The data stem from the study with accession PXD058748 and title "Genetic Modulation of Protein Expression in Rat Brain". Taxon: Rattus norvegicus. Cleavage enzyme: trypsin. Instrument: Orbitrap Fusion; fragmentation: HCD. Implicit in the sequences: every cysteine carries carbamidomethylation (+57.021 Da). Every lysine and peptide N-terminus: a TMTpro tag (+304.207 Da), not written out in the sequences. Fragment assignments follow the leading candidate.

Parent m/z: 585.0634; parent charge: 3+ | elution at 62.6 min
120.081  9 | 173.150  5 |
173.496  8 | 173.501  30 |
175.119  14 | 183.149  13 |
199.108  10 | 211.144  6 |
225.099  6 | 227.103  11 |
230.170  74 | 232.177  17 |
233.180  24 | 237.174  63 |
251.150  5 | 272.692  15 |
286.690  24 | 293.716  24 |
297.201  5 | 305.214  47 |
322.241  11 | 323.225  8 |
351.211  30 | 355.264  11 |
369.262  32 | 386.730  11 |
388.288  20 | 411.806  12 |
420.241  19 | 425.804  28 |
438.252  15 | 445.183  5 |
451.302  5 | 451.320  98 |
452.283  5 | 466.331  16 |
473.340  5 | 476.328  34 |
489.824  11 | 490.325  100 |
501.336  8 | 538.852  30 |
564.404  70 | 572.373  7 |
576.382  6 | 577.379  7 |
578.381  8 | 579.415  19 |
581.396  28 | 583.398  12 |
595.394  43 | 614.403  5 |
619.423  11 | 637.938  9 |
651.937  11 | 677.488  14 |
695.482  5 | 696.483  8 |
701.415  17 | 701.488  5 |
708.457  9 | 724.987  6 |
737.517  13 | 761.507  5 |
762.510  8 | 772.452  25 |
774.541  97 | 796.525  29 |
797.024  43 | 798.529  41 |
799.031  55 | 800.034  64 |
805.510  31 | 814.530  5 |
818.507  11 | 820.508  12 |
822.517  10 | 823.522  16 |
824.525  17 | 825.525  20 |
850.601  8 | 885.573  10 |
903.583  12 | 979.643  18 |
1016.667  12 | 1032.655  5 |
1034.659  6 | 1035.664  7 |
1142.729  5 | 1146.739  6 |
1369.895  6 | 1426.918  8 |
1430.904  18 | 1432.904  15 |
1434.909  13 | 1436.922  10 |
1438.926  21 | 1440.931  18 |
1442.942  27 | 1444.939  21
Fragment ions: y1 = 451.320 | y2 = 564.404 | y3 = 677.488 | y4 = 774.541 | y5 = 903.583 | y6 = 1016.667 | b1 = 737.517 | b1(2+) = 369.262 | b2 = 850.601 | b2(2+) = 425.804 | b3 = 979.643 | b3(2+) = 490.325 | b4(2+) = 538.852 | b5(2+) = 595.394 | b6(2+) = 651.937 | y5-H2O = 885.573 | whole tag = 305.214
Putative peptide: KLEPILK (confidence 0.99)
PTMs: only the fixed ones; Chemical formula: C64[13C]21H148N12[15N]6O19; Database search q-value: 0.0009; Precursor neutral mass: 1752.168 Da